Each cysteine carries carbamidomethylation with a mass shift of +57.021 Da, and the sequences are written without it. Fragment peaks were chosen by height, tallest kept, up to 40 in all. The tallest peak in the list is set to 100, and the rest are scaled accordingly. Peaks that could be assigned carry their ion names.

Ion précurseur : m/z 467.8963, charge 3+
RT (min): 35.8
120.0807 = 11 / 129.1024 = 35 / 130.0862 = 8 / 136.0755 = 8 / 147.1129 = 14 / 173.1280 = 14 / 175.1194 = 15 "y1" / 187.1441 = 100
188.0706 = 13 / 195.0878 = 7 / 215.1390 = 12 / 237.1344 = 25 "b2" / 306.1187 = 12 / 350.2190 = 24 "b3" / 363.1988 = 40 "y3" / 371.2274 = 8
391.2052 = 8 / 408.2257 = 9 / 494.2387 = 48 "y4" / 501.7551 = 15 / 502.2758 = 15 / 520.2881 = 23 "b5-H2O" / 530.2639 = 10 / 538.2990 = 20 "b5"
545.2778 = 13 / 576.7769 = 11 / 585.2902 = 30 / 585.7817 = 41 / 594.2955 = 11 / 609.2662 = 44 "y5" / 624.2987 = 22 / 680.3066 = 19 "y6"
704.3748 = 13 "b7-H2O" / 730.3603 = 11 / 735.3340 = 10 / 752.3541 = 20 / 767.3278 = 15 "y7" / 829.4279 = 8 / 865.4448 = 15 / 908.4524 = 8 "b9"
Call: VHLSTPSADMSTR
Confidence in the match: very strong
Molecular formula: C57H96N18O21S
Calculated mass: 1400.6718 Da
Precursor error: -3.4 ppm
Bond coverage: 9 of 12
Protein's organism: Mus musculus
Peptide ends: one end was not made by the enzyme
Order not fixed by the main ion series: V1-H2, S4-T5, S11-T12

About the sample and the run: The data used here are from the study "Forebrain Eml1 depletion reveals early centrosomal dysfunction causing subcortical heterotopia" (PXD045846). Sample species: Mus musculus. Neuro2A cells transfected with BioID constructs, biotin (0.05 mM) overnight, lysis, streptavidin bead enrichment, on-bead reduction, alkylation and trypsin digestion, C18 StageTip cleanup, LC-MS/MS on Q Exactive. The protease here was trypsin. The instrument in this experiment was Q Exactive; ions were fragmented by HCD.